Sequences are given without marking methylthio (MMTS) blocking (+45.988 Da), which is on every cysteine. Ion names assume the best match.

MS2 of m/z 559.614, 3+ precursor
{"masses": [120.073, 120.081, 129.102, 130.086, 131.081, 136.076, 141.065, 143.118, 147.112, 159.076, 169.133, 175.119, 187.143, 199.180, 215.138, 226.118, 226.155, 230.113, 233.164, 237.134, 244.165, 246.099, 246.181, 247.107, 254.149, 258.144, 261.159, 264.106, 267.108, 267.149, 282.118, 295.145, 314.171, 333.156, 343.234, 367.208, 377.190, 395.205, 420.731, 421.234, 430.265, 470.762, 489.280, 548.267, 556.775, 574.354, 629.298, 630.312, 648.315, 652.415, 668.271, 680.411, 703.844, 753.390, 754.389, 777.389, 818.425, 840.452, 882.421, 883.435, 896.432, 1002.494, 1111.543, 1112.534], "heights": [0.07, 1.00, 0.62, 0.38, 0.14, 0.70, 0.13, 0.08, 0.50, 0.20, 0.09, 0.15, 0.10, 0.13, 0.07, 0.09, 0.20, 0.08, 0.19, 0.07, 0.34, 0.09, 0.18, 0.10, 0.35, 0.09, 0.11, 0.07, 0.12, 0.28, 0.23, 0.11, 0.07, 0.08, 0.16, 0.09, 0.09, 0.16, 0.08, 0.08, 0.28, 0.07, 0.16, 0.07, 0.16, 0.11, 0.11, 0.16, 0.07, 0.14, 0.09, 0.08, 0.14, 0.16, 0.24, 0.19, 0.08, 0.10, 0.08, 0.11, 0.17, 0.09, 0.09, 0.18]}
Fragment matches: 147.112 is y1 | 246.181 is y2 | 343.234 is y3 | 430.265 is y4 | 753.390 is y7 | 882.421 is y8 | 1111.543 is y10 | 159.076 is b2 | 129.102 is y1-H2O | 130.086 is y1-NH3 | 141.065 is b2-H2O | 254.149 is b3-H2O | 777.389 is b7-H2O | 131.081 is a2 | 244.165 is a3 | 120.081 is imm. F
Peptide matches:
#1 GTIFFTQEHADSPVK (confidence 99%)
Mods: none | Elemental formula: C76H113N19O24 | Calculated monoisotopic mass: 1675.8206 Da | Intensity explained: 44% | Bonds covered: 8 of 14 | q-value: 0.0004 | Neutral mass: 1675.820 Da
Probably mixed in: IGSHITGGDQYGLVHENTLVK/4 at m/z 560.29, with 258.144 is b3 | 395.205 is b4 | 574.354 is y5 | 840.452 is y7

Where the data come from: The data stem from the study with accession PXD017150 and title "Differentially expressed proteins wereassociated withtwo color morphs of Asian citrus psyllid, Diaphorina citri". Taxon: Diaphorina citri. The study compares protein profiles of blue and non-blue (gray and yellow) color morphs of the Asian citrus psyllid, which differ in flight capacity and in how efficiently they transmit the Huanglongbing-associated bacterium. It also asks how infection with that bacterium changes the abundance of immunity-related proteins in each morph. Protease for the digest: trypsin. These spectra were measured on Q Exactive.